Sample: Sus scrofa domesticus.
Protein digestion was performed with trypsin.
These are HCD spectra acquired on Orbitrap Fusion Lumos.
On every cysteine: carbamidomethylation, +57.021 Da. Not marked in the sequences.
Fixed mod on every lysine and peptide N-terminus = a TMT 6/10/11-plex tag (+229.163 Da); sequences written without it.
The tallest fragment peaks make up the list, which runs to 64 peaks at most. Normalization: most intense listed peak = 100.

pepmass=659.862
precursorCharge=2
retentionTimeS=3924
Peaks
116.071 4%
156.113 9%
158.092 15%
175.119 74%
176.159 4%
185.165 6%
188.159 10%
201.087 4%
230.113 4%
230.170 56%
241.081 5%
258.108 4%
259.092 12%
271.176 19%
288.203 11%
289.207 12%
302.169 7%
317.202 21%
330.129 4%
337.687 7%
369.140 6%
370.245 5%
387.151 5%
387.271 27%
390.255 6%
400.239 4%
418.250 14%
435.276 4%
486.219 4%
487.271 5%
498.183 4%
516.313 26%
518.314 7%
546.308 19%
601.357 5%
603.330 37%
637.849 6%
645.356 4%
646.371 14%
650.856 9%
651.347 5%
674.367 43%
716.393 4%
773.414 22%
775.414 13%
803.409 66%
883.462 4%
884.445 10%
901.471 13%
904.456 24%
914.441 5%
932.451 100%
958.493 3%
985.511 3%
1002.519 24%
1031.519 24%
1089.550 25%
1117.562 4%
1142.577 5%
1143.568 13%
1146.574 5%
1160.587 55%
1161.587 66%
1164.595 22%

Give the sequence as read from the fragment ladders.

Neutral precursor mass: 1317.709 Da, from m/z 659.862 at charge 2+.

Reading the y ions from the C-terminus, with water plus a proton (19.018) as the start:
y1 175.119: +156.101 = R
y2 288.203: +113.084 = L/I
y3 387.271: +99.068 = V
y4 516.313: +129.042 = E
y5 645.356: +129.043 = E
y6 716.393: +71.037 = A
y7 773.414: +57.021 = G
y8 901.471: +128.057 = Q
y9 1002.519: +101.048 = T
What remains between the final y ion and the whole peptide (MH+)? 316.20 = S with the terminal +229.16

Reading from the N-terminal end, the b series starts at a proton (1.007):
b1 317.202: +316.195 = S with the terminal +229.16
b2 418.250: +101.048 = T
b3 546.308: +128.058 = Q
b4 603.330: +57.022 = G
b5 674.367: +71.037 = A
b6 803.409: +129.042 = E
b7 932.451: +129.042 = E
b8 1031.519: +99.068 = V
Subtracting water and the last b ion from MH+: 269.19 = possibly L/I + R (order not shown)

We match the spectrum to STQGAEEVLR, calculated mass 1317.709 Da. The ladders do not distinguish L from I.

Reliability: 0.99
Explained peaks: 158.092 y1-NH3, 175.119 y1, 201.087 AE internal, 230.113 TQ internal, 230.170 whole tag, 241.081 EE-H2O internal, 258.108 GAE internal, 259.092 EE internal, 271.176 y2-NH3, 288.203 y2, 289.207 a1, 317.202 b1, 330.129 AEE internal, 370.245 y3-NH3, 387.151 GAEE internal, 387.271 y3, 390.255 a2, 400.239 b2-H2O, 418.250 b2, 516.313 y4, 518.314 a3, 546.308 b3, 603.330 b4, 645.356 y5, 646.371 a5, 650.856 prec-H2O++, 651.347 prec-NH3++, 674.367 b5, 716.393 y6, 773.414 y7, 775.414 a6, 803.409 b6, 883.462 y8-H2O, 884.445 y8-NH3, 901.471 y8, 904.456 a7, 914.441 b7-H2O, 932.451 b7, 1002.519 y9, 1031.519 b8